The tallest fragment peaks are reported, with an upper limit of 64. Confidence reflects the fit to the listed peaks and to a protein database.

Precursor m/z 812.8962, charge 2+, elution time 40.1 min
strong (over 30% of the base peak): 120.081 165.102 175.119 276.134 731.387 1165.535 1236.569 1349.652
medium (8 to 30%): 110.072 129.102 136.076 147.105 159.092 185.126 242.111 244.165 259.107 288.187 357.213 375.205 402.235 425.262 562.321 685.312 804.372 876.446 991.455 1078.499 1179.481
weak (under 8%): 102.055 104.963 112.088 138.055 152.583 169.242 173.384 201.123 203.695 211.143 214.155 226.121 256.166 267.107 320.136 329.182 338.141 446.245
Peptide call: FQIASSDNAEHHIR [99%]
Mods: none; Formula: C69H105N23O23; Error: +1.5 ppm; Share of listed intensity explained: 60%; Backbone bonds with an ion: 8 of 13; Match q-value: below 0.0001; Protein: Phosphatidylinositol 3-kinase regulatory subunit alpha (PIK3R1, A0A3Q3ACS4); Taxon: Gallus gallus
Matched peaks: 102.055: E immonium, 110.072: H immonium, 112.088: R-17 immonium, 120.081: F immonium, 175.119: y1, 185.126: int(IA), 259.107: b2-17, 267.107: int(EH), 276.134: b2, 425.262: y3, 562.321: y4, 804.372: p-17^2, 876.446: y7, 1078.499: y9, 1165.535: y10, 1236.569: y11, 1349.652: y12

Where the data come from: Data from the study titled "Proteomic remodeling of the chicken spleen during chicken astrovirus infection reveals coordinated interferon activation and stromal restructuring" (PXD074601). The sample material stems from Gallus gallus. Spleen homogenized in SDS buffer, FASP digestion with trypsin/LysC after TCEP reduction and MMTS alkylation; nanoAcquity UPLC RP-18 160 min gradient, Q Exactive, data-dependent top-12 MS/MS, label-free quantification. Conditions of this sample: strain: specific-pathogen-free White Leghorn; material: spleen; time: 4 days post-infection. The proteins underwent trypsin digestion. The peptides were measured on Q Exactive.